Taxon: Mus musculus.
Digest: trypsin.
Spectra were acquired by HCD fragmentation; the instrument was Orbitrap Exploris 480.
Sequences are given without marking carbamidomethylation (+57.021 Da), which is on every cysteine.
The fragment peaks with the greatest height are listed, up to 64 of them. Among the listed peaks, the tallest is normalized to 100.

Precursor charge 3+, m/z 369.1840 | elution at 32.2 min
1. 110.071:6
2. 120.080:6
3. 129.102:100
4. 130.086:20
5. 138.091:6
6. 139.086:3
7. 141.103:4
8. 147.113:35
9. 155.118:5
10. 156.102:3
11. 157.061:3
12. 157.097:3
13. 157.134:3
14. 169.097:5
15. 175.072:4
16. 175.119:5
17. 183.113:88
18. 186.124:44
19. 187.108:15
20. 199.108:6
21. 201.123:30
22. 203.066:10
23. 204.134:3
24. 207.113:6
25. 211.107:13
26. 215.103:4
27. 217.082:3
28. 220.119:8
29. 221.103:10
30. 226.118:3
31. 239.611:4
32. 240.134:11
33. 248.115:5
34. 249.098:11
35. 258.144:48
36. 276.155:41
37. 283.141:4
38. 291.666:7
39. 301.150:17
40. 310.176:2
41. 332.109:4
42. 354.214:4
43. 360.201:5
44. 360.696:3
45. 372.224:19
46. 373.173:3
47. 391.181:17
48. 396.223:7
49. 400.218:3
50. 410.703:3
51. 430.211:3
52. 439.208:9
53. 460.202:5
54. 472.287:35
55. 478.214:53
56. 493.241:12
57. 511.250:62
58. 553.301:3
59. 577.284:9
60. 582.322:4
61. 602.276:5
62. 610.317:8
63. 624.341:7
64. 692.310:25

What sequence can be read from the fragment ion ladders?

Taking the precursor at m/z 369.1840 with its charge of 3+, we get a neutral mass of 1104.530 Da.

y series, read from the C-terminus, beginning at water plus a proton (19.018):
y1 147.113: +128.095 = K
y2 276.155: +129.042 = E
y3 391.181: +115.026 = D
y4 478.214: +87.033 = S
y5 577.284: +99.070 = V
y6 692.310: +115.026 = D
What remains between the final y ion and the whole peptide (MH+)? 413.23 = a gap (residues unknown)

Result: [gap 413.23]DVSDEK, incomplete where a mass is shown.

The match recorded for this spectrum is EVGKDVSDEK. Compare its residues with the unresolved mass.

EVGK weighs 413.227, for the gap of 413.23.
Peptide mass: 1104.530 Da (calculated).

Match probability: 99%
Ion assignments: 129.102 y1-H2O, 130.086 y1-NH3, 147.113 y1, 157.097 internal-VG, 169.097 internal-VS-H2O, 175.072 internal-SD-CO, 186.124 internal-GK, 187.108 internal-VS, 199.108 b4-NH3^2+, 201.123 a2, 203.066 internal-SD, 211.107 b2-H2O, 215.103 internal-DV, 239.611 y4^2+, 258.144 a3, 276.155 y2, 301.150 internal-GKD, 332.109 internal-SDE, 373.173 y3-H2O, 391.181 y3, 396.223 b4-H2O, 400.218 internal-VGKD, 410.703 y7^2+, 430.211 y8-H2O^2+, 460.202 y4-H2O, 478.214 y4, 511.250 b5-H2O, 577.284 y5, 610.317 b6-H2O, 692.310 y6